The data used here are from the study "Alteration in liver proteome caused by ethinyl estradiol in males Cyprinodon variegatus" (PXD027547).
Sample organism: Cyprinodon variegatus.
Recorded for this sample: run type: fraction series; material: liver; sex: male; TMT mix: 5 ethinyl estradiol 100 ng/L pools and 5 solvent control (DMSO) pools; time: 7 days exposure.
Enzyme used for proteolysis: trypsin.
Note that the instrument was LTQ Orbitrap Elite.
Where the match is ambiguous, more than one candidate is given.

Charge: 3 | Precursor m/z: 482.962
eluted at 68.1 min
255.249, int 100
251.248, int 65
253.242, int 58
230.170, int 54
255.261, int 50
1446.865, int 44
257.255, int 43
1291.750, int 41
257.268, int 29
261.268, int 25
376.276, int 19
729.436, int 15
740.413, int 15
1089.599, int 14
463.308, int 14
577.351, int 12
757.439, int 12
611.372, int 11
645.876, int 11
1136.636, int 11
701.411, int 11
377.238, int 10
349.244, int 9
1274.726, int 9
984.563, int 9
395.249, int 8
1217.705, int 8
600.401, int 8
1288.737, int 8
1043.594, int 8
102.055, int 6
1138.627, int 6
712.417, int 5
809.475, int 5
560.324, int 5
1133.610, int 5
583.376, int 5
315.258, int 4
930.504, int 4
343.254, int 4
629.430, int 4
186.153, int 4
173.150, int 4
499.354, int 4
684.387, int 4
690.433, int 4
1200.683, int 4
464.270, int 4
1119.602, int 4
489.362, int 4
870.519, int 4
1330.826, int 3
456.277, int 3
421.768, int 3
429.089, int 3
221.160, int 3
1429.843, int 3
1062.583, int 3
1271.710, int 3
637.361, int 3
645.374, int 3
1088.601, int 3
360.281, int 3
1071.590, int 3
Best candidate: (+229.16)-LREELNSK(+229.16)
Chance of being right: 0.99
Not ruled out: -
Mods: a TMT 6/10/11-plex tag on the N-terminus and a TMT 6/10/11-plex tag on K8
Formula: C57[13C]8H113N15[15N]2O19
Calculated mass: 1445.8608 Da
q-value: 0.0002
Taxon: Cyprinodon variegatus
Residues the ladder does not order: none
Peak identities: 102.055 imm(E) | 230.170 intact tag | 315.258 a1 | 343.254 b1 | 376.276 y1 | 463.308 y2 | 499.354 b2 | 560.324 y3-NH3 | 577.351 y3 | 600.401 a3 | 611.372 b3-NH3 | 690.433 y4 | 740.413 b4-NH3 | 757.439 b4 | 870.519 b5 | 930.504 y6-H2O | 984.563 b6 | 1071.590 b7 | 1446.865 prec